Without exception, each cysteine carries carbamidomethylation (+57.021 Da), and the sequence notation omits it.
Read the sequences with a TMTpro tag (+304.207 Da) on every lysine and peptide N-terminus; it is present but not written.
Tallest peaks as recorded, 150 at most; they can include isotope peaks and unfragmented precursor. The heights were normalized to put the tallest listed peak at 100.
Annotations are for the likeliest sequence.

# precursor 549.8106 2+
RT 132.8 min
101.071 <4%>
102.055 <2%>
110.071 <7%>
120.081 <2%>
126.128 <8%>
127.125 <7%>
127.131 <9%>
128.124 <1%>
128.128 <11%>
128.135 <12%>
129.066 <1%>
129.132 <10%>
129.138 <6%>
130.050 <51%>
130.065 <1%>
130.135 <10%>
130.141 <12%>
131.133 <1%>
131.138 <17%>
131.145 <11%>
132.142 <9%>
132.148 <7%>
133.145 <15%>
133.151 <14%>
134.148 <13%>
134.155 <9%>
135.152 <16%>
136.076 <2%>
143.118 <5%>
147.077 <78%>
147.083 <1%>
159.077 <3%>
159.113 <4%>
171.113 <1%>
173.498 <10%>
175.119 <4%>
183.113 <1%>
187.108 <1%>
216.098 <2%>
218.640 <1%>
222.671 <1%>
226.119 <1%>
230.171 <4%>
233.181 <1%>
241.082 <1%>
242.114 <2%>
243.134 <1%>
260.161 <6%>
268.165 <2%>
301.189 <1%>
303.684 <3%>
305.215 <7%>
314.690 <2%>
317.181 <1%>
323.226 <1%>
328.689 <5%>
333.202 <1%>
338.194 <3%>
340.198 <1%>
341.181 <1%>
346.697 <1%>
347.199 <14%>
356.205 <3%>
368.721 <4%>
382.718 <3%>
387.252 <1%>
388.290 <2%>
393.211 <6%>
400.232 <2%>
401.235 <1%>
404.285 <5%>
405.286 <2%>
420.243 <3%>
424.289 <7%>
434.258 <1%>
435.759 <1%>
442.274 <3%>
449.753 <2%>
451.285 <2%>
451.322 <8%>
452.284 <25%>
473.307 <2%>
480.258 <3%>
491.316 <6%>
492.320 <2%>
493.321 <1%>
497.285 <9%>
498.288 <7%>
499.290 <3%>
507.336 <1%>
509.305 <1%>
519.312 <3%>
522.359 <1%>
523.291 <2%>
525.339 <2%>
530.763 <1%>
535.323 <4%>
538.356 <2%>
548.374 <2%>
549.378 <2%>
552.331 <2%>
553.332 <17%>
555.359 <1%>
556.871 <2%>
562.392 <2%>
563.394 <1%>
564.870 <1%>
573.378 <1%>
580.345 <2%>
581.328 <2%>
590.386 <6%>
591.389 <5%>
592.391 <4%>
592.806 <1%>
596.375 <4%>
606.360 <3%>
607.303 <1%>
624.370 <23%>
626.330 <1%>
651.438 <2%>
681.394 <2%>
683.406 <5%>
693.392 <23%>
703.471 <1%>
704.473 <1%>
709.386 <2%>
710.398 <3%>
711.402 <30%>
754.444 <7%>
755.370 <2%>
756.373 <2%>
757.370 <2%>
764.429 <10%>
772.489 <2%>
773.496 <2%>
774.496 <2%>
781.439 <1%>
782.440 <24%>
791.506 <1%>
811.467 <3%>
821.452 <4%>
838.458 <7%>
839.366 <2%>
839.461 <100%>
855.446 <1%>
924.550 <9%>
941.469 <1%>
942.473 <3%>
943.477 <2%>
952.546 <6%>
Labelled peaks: y1+ +Q (147.077) | y2+ +I (260.161) | y3+ +G (317.181) | b1+ +F (452.284) | b2+ +T (553.332) | b3+ +A (624.370) | b4+ +S (711.402) | b5+ +A (782.440) | b6+ +G (839.461) | b7+ +I (952.546) | y1-H2O+ (129.066) | y2-NH3+ (243.134) | b2-H2O+ (535.323) | b3-H2O+ (606.360) | b4-H2O+ (693.392) | b5-H2O+ (764.429) | b6-H2O+ (821.452) | a1+ (424.289) | a2+ (525.339) | a3+ (596.375) | a4+ (683.406) | a5+ (754.444) | a6+ (811.467) | a7+ (924.550) | int(GI-CO) (143.118) | int(AS) (159.077) | int(GI) (171.113) | int(SAG) (216.098) | immonium Q (101.071) | immonium F (120.081) | tag ion (305.215) | reporter ion (126.128) | reporter ion (127.125) | reporter ion (127.131) | reporter ion (128.124) | reporter ion (128.128) | reporter ion (128.135) | reporter ion (129.132) | reporter ion (129.138) | reporter ion (130.135) | reporter ion (130.141) | reporter ion (131.133) | reporter ion (131.138) | reporter ion (131.145) | reporter ion (132.142) | reporter ion (132.148) | reporter ion (133.145) | reporter ion (133.151) | reporter ion (134.148) | reporter ion (134.155) | reporter ion (135.152)
ID: FTASAGIQ - 99%
Mods: only the fixed ones
Intensity explained: 67%
Cleavages seen: 7 of 7
Source protein: Alpha-enolase (Eno1, P17182)
Location: 307-314
Protein's organism: Mus musculus
Cleavage: one end was not made by the enzyme

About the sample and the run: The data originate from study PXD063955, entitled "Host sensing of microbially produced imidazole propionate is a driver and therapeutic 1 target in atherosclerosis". Sample: Mus musculus. Digested with trypsin. Spectra were acquired by HCD fragmentation; the instrument was Orbitrap Fusion.